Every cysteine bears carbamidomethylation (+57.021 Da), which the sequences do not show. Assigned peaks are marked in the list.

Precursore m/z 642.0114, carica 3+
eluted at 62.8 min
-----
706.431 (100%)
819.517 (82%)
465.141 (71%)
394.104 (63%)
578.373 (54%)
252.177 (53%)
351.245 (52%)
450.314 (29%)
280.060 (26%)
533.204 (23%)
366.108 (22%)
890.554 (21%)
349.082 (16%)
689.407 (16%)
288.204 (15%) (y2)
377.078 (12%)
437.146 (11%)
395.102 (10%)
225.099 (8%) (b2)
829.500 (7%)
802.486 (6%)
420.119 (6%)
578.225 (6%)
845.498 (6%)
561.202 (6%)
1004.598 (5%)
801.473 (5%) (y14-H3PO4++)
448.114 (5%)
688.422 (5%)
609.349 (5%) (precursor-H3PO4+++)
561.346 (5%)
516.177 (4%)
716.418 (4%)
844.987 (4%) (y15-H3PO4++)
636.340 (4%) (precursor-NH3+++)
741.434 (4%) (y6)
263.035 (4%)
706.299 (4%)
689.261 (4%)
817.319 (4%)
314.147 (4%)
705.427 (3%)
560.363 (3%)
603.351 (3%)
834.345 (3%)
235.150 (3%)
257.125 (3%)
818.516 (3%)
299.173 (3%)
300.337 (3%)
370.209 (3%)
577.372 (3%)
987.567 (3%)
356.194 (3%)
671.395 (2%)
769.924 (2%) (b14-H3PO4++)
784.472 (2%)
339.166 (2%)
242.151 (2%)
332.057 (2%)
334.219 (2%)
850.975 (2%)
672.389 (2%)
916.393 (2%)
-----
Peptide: HSS[Phospho]ILKPPRSPLQDLR (more likely than not); or HSSILKPPRS[Phospho]PLQDLR (less likely)
Protein: Outer kinetochore KNL1 complex subunit KNL1 (KNL1, Q8NG31); Neutral mass: 1923.012 Da

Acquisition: Sample: Homo sapiens. Recorded for this sample: strain: Jurkat (CD22BBz CAR clone) co-incubated with NALM6; material: cells; time: 15 min co-incubation; extract: phosphopeptides (TiO2 and Fe-NTA enrichment); fraction: high pH fraction 11. For digestion, trypsin was used. How were the spectra acquired? On Q Exactive HF-X, using HCD.